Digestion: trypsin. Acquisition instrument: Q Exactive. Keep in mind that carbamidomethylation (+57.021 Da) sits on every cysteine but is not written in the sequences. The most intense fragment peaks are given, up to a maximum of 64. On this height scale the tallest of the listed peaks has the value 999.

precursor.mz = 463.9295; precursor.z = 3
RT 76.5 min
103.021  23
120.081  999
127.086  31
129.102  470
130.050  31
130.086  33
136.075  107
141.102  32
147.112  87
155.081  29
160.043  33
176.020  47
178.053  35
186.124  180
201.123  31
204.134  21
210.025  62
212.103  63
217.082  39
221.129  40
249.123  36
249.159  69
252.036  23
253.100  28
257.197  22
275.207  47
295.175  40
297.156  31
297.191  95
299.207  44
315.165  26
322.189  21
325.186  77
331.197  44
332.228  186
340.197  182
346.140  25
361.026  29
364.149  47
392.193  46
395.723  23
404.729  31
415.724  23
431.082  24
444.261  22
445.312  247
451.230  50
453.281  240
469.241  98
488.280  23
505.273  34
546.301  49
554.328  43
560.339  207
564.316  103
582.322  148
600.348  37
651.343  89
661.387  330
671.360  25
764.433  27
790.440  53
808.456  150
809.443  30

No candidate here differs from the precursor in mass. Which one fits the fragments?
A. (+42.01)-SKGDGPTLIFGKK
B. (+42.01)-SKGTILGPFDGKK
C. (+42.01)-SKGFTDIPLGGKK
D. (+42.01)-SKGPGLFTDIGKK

D

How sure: 0.99
Matched peaks:
immonium F 120.081
y1-H2O 129.102
y6 661.387
y4 445.312
y5 560.339
y3 332.228
int KGPG 340.197
int KG 186.124
y7 808.456
b6 582.322
b6-H2O 564.316
b5 469.241
y1 147.112
int GPGL 325.186
int GPG 212.103
y7-H2O 790.440
b5-H2O 451.230
y2 275.207
int FTD 364.149
y6++ 331.197
int IGK 299.207
a6 554.328
int FT-CO 221.129
int TD 217.082
int FT 249.123
y1-NH3 130.086
b3-H2O 297.156
int GP-CO 127.086
b1 130.050
y7++ 404.729
int GP 155.081
b3 315.165
int FTD-H2O 346.140
b8++ 415.724
y7-H2O++ 395.723
y2-H2O 257.197
y6-H2O++ 322.189